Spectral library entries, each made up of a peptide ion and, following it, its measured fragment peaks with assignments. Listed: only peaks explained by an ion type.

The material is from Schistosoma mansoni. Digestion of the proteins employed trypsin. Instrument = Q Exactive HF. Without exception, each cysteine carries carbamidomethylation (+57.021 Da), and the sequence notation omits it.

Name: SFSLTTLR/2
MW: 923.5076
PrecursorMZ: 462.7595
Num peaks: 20
74.060 15 imm T
86.097 735 imm L/I
120.081 436 imm F
158.092 17 y1-NH3
173.128 70 int. SL-CO
175.119 148 y1
201.123 120 int. SL
207.112 882 a2
215.138 25 int. LT
235.107 130 b2
271.175 26 y2-NH3
288.202 27 y2
304.128 65 b3-H2O
322.139 21 b3
372.224 16 y3-NH3
389.249 47 y3
490.298 302 y4
603.380 179 y5
672.403 73 y6-H2O
690.414 999 y6
Confidence in the match: firm, 99%

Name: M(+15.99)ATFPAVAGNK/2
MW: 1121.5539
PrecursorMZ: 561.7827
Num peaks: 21
84.081 237 imm K-NH3
87.055 45 imm N
104.053 43 imm M
120.081 257 imm F
129.102 404 y1-H2O
130.086 84 y1-NH3
147.112 98 y1
155.081 288 b2-CH4SO
191.084 361 a2
219.080 523 b2
261.156 41 y2
268.166 83 int. PAV
302.116 228 b3-H2O
318.177 66 y3
342.177 84 int. VAGN
389.214 272 y4
488.283 136 y5
559.321 97 y6
656.372 999 y7
803.442 319 y8
904.483 267 y9
Confidence in the match: firm, 99%

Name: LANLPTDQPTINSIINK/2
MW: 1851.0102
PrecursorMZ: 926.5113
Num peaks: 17
129.102 123 y1-H2O
130.086 67 y1-NH3
147.112 67 y1
157.133 40 a2
185.128 161 b2
199.107 48 int. PT
261.155 102 y2
299.171 853 b3
314.135 53 int. PTD
374.238 86 y3
427.218 47 int. LPTD
442.191 122 int. PTDQ
688.399 121 y6
801.481 73 y7
999.581 353 y9
1110.606 79 y10-NH3
1440.768 999 y13
Confidence in the match: firm, 99%